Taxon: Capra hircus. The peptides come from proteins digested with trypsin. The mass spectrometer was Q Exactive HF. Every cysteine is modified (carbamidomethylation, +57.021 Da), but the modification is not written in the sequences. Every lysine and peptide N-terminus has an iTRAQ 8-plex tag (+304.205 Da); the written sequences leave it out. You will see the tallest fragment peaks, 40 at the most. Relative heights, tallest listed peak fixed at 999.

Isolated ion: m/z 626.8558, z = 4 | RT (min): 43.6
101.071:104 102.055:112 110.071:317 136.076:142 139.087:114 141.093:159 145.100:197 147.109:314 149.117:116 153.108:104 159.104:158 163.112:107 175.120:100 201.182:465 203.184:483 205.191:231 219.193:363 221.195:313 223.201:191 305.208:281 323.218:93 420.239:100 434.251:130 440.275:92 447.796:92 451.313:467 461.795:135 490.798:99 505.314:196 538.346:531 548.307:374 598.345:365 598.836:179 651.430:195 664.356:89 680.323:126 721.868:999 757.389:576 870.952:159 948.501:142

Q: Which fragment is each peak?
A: 451.313 y1+; 538.346 y2+; 651.430 y3+; 434.251 b1+; 490.798 b3++; 548.307 b4++; 598.836 b5++; 664.356 b6++; 721.868 b7++; 757.389 b8++; 870.952 b10++; 102.055 imm. E; 305.208 intact tag

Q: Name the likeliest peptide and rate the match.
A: ENKDTMDAINLLSK
How sure: 99%

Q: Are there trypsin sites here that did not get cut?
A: 1 (after K3).

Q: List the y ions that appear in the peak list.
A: y1, y2 and y3.

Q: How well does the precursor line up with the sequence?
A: The theoretical value, m/z 626.8594, yields a relative error of -5.7 ppm.